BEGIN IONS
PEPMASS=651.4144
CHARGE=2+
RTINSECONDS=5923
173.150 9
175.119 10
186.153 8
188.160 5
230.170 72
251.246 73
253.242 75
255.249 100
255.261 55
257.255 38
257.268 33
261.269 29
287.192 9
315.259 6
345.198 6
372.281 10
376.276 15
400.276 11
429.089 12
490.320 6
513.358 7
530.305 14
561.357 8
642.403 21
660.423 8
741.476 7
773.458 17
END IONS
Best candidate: [+229.1629]-GLIEVANK[+229.1629] 99%
Molecular formula: C53[13C]8H106N12[15N]2O16; Error: +1.7 ppm; Explained intensity: 26%; Bond coverage: 7 of 7; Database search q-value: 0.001; Measured neutral mass: 1300.814 Da; Order taken from the database: none
Fragment annotation: 230.170 (tag ion), 287.192 (b1), 372.281 (a2), 376.276 (y1), 400.276 (b2), 490.320 (y2), 513.358 (b3), 561.357 (y3), 642.403 (b4), 660.423 (y4), 741.476 (b5)

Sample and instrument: The sample was prepared from Cyprinodon variegatus. Sample details: run type: fraction series; material: liver; sex: male; TMT mix: 5 ethinyl estradiol 100 ng/L pools and 5 solvent control (DMSO) pools; time: 7 days exposure. The enzyme used for digestion was trypsin. The instrument was LTQ Orbitrap Elite.